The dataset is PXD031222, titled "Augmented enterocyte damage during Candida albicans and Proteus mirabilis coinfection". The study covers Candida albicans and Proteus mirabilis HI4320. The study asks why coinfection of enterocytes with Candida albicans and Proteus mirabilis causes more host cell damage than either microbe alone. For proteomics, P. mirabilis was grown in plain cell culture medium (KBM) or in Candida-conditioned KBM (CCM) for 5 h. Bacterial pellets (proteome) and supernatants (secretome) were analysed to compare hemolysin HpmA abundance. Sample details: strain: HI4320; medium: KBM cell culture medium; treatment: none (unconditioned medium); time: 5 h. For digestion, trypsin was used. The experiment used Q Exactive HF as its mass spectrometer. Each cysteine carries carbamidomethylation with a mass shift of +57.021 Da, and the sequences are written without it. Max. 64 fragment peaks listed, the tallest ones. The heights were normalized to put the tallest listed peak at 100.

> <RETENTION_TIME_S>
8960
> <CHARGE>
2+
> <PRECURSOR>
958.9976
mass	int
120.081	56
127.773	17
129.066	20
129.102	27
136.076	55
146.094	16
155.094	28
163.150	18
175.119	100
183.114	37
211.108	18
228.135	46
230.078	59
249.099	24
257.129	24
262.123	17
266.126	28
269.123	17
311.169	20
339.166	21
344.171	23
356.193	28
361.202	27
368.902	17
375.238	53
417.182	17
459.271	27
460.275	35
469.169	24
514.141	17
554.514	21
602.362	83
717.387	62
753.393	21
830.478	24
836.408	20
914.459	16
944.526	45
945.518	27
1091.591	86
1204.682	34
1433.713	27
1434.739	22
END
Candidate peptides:
  LNQQDNLFNIDNLSLR: 99%
Modified residues: none
Molecular formula: C82H133N25O28
Theoretical neutral mass: 1915.9752 Da
Intensity explained: 53%
Source protein: Exported protein (PMI2870, B4EZB0)
Location: 313-328
Organism: Proteus mirabilis
Order not shown by the fragments: L1-N2, D5-N6, N12-L13, S14-L15
Marked peaks:
  175.119 y1
  375.238 y3
  602.362 y5
  717.387 y6
  830.478 y7
  944.526 y8
  1091.591 y9
  1204.682 y10
  1433.713 y12
  228.135 b2
  356.193 b3
  211.108 b2-NH3
  339.166 b3-NH3
  230.078 DN internal
  120.081 immonium F